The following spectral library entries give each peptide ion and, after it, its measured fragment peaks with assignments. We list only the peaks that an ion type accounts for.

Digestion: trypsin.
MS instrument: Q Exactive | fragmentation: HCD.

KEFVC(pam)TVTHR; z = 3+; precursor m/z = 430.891
(110.071 215) imm. H
(112.087 66) imm. R-NH3
(120.081 291) imm. F
(156.593 105) y2^2
(157.108 45) y1-H2O
(158.093 86) y1-NH3
(175.119 858) y1
(207.116 83) y3^2
(219.149 190) int(FV-CO)
(239.114 194) int(TH)
(240.135 107) b2-H2O
(241.118 109) b2-NH3
(247.145 50) int(FV)
(249.123 194) int(EF-CO)
(258.147 180) b2
(277.117 102) int(EF)
(295.151 96) y2-NH3
(312.178 245) y2
(387.203 106) b3-H2O
(388.184 111) b3-NH3
(395.215 49) y3-H2O
(396.201 86) y3-NH3
(405.213 126) b3
(413.226 1000) y3
(474.236 57) int(VC(pam)TV)
(486.269 48) b4-H2O
(487.257 84) b4-NH3
(495.270 42) y4-NH3
(504.282 162) b4
(512.295 326) y4
(613.343 305) y5
(787.387 164) y6
Reliability: 90%

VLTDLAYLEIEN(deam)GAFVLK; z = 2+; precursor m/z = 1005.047
(147.113 493) y1
(185.165 817) a2
(213.160 716) b2
(244.093 228) int(N(deam)GA)
(260.197 539) y2
(276.134 202) int(GAF)
(300.156 489) int(DLA)
(312.156 473) int(LTD-H2O)
(330.166 1000) int(LTD)
(348.192 281) int(LAY)
(356.220 228) int(LEI)
(359.265 309) y3
(391.161 214) int(N(deam)GAF)
(401.201 420) int(TDLA)
(429.236 375) b4
(443.252 186) int(LTDL)
(506.334 358) y4
(634.392 999) y6
(749.420 889) y7
(878.457 374) y8
(991.548 385) y9
(1120.589 440) y10
(1233.669 397) y11
(1375.706 201) b12
(1396.733 346) y12
Reliability: 99%

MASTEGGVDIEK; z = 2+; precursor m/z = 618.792
(86.096 195) imm. L/I
(102.055 53) imm. E
(104.052 795) imm. M
(129.102 162) y1-H2O
(130.086 83) y1-NH3
(147.112 213) y1
(157.096 65) int(GV)
(175.089 1000) a2
(203.084 514) b2
(231.096 73) int(TE)
(258.144 191) y2-H2O
(276.154 245) y2
(290.117 92) b3
(329.143 169) int(GGVD)
(343.161 59) int(EGGV)
(389.238 141) y3
(504.261 148) y4
(660.350 81) y6
(717.375 337) y7
(846.413 148) y8
(947.460 78) y9
(1034.484 93) y10
Reliability: 99%

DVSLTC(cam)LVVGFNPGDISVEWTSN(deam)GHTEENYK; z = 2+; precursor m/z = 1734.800
(246.127 133) int(C(cam)L-CO)
(262.085 194) int(TC(cam))
(270.108 154) int(PGD)
(274.121 163) int(C(cam)L)
(284.124 257) b3-H2O
(284.160 295) int(SLT-H2O)
(302.134 136) b3
(302.170 102) int(SLT)
(310.176 80) y2
(373.190 259) int(C(cam)LV)
(375.169 263) int(LTC(cam))
(397.207 281) b4-H2O
(424.217 94) y3
(474.241 157) int(TC(cam)LV)
(490.194 84) int(WTSN(deam))
(498.258 176) b5-H2O
(516.267 182) b5
(553.258 129) y4
(658.279 152) b6-H2O
(771.371 313) b7-H2O
(783.353 220) y6
(789.380 333) b7
(870.441 216) b8-H2O
(888.448 218) b8
(920.408 126) y7
(959.412 106) y8-H2O
(960.407 109) y8-NH3
(977.431 1000) y8
(1075.437 85) y9-NH3
(1092.454 298) y9
(1179.488 198) y10
(1280.538 172) y11
(1466.614 153) y12
(1595.660 103) y13
(1781.758 106) y15
(1894.857 123) y16
(2163.950 201) y19
(2482.079 93) y22
Reliability: 99%